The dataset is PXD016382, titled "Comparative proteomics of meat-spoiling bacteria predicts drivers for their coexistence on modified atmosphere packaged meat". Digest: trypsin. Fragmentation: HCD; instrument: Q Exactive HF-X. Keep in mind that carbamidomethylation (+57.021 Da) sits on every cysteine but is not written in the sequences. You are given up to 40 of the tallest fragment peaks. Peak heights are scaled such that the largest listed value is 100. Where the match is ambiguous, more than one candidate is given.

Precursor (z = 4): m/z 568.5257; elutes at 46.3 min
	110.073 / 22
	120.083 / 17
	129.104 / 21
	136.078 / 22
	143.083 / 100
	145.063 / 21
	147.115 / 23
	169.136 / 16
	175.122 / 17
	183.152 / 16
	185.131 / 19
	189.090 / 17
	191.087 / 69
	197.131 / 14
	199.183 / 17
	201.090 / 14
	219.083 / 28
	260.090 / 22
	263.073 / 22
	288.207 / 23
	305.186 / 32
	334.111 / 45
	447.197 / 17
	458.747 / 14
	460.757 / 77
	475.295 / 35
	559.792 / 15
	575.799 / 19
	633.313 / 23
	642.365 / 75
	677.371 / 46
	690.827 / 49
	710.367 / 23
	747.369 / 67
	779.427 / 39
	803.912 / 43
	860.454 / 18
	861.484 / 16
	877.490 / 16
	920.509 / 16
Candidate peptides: {"SMADM(+15.99)IIIDDYAHHPQEIR": "highly likely, 95%"}
Modified residues: oxidation on M5; Calculated mass: 2270.0460 Da; Error: +12.2 ppm; Intensity explained: 51%; Cleavages seen: 12 of 18; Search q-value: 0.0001; Protein: UDP-N-acetylmuramate--L-alanine ligase (murC, A0AAW9K8G0); Neutral mass: 2270.074 Da
Annotated peaks: 175.122 y1; 288.207 y2; 642.365 y5; 779.427 y6; 458.747 y7 2+; 575.799 y9 2+; 633.313 y10 2+; 690.827 y11 2+; 747.369 y12 2+; 803.912 y13 2+; 860.454 y14 2+; 219.083 b2; 191.087 a2; 263.073 DM(+15.99) internal; 334.111 ADM(+15.99) internal; 447.197 ADM(+15.99)I internal; 110.073 immonium H; 136.078 immonium Y